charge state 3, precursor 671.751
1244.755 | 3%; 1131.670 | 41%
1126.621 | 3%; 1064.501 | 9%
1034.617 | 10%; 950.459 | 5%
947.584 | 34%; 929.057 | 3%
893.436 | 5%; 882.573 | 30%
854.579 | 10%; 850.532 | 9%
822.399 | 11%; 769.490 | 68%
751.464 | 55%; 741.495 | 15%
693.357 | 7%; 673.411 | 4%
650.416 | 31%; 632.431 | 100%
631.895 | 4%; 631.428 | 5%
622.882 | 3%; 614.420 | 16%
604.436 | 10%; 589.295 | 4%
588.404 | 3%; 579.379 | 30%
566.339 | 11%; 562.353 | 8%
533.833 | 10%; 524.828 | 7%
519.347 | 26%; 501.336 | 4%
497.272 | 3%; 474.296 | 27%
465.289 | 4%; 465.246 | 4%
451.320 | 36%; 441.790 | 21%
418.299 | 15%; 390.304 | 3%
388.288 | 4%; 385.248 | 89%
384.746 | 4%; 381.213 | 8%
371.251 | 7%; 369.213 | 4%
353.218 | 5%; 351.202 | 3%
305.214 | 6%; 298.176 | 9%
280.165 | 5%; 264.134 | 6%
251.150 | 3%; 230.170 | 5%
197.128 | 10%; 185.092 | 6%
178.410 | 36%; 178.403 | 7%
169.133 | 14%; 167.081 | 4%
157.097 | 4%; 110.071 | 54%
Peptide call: (+304.21)-ITIHLPSPVTAQK(+304.21), probability 99%
Modifications: a TMTpro tag on the N-terminus and a TMTpro tag on K13 | Chemical formula: C80[13C]14H159N19[15N]4O24 | Theoretical neutral mass: 2012.2279 Da | Explained intensity: 86% | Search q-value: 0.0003 | Taxon: Homo sapiens | Observed mass: 2012.231 Da | Termini: one end was not made by the enzyme | Residues whose order the peaks leave open: none
Identified fragments: b_3 at 632.43 | b_4++ at 385.25 | b_4 at 769.49 | y_4 at 751.46 | H immonium at 110.07 | y_8 at 1131.67 | y_1 at 451.32 | y_6 at 947.58 | y_3 at 650.42 | y_2 at 579.38 | b_5 at 882.57 | y_6++ at 474.30 | b_2 at 519.35 | b_5++ at 441.79 | b_3-H2O at 614.42 | a_4 at 741.50 | b_1 at 418.30 | internal PV-CO at 169.13 | y_8++ at 566.34 | internal PV at 197.13 | a_3 at 604.44 | a_5 at 854.58 | y_7 at 1034.62 | b_7++ at 533.83 | internal LPS at 298.18 | y_5 at 850.53 | y_2-NH3 at 562.35 | internal PSPV at 381.21 | b_7-H2O++ at 524.83 | internal PS at 185.09 | cleaved tag at 305.21 | internal LPS-H2O at 280.17 | y_6-H2O++ at 465.29 | b_10-H2O++ at 673.41 | internal PS-CO at 157.10 | internal PVTA at 369.21 | b_9++ at 631.90 | internal PS-H2O at 167.08 | b_2-H2O at 501.34 | y_9++ at 622.88 | internal PVTAQ at 497.27 | a_1 at 390.30 | internal IH at 251.15 | y_9 at 1244.76

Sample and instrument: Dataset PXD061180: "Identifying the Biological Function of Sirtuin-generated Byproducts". Organism of origin: Homo sapiens. Experimental condition: strain: HCT116; material: cell lysate; extract: soluble fraction after 48-58 °C heat gradient; multiplexed treatments: water control, O-acetyl-ADP-ribose, ADP-ribose, nicotinamide, NAD, AMP (1 mM each). Enzyme used for proteolysis: trypsin. Fragmentation was carried out by HCD, with Orbitrap Fusion Lumos as the instrument.